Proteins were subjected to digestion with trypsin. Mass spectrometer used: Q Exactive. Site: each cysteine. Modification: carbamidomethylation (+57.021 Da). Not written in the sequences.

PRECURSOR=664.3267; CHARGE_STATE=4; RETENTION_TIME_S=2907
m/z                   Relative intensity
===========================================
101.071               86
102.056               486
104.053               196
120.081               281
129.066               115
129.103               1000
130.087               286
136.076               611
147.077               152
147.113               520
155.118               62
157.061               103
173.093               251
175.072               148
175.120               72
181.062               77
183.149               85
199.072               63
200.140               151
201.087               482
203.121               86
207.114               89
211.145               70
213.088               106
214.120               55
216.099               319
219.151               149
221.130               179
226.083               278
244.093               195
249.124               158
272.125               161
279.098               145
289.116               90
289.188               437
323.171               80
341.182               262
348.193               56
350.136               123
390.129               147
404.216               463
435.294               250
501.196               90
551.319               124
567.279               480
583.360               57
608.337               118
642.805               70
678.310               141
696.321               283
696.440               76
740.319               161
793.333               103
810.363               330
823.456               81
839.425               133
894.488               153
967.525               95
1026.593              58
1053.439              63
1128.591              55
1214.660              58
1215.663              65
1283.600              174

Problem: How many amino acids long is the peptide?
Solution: 24 residues long.

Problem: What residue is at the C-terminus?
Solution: K (lysine).

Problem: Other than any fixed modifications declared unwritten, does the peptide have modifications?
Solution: No, none to report.

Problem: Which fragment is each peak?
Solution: y1-H2O at 129.103, immonium Y at 136.076, y1 at 147.113, immonium E at 102.056, y5 at 567.279, y4 at 404.216, y3 at 289.188, y7 at 810.363, int NE-CO at 216.099, y1-NH3 at 130.087, y6 at 696.321, immonium F at 120.081, int NE-H2O at 226.083, int PDK at 341.182, immonium M at 104.053, int NE at 244.093, int TF-CO at 221.130, int TF at 249.124, a2 at 147.077, y2-H2O at 200.140, b2 at 175.072, int YD at 279.098, y6-H2O at 678.310, b8 at 839.425, int PDKPI at 551.319, int YDA at 350.136, int PD at 213.088, b2-H2O at 157.061, y7-NH3 at 793.333, b9 at 967.525, b5 at 501.196, b3 at 289.116, int PI-CO at 183.149, int PI at 211.145, int TFV at 348.193, int VN at 214.120

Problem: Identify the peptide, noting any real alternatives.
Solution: SSNPDKPIKTFVMGVNENEYDAAK
Assignment confidence: 99%
Runners-up: none

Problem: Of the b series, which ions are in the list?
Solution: b2, b3, b5, b8 and b9.